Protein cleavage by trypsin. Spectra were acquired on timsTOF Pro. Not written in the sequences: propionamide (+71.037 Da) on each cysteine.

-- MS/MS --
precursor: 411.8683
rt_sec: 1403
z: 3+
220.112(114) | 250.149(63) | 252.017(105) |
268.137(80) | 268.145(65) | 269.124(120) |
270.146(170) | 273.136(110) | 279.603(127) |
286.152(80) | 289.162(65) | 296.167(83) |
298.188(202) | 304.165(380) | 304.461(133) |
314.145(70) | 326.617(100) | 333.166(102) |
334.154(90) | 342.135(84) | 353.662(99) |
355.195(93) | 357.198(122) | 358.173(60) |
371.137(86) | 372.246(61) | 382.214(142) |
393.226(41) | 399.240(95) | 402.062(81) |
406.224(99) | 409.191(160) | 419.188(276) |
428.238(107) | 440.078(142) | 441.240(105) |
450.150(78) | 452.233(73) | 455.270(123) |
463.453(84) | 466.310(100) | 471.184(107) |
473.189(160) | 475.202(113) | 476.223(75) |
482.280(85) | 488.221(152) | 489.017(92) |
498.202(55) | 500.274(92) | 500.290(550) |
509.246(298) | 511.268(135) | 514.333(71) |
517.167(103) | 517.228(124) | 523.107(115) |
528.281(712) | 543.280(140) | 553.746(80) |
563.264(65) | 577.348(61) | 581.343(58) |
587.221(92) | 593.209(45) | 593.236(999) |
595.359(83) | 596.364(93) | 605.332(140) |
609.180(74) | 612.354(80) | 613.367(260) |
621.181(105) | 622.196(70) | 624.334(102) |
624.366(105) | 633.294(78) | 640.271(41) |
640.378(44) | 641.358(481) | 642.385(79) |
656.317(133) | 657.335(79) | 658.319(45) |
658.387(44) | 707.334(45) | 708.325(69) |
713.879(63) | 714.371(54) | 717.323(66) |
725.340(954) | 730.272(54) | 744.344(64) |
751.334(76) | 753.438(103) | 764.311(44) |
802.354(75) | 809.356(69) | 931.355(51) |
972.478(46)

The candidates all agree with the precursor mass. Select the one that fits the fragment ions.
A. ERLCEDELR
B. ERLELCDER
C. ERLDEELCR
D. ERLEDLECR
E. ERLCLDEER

Best fit: B

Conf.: 99%
Peak labels: 268.137 = b2-H2O, 269.124 = b2-NH3, 286.152 = b2, 304.165 = y2, 353.662 = y5(2+), 382.214 = b3-NH3, 399.240 = b3, 419.188 = y3, 528.281 = b4, 593.236 = y4, 613.367 = a5, 624.334 = b5-NH3, 641.358 = b5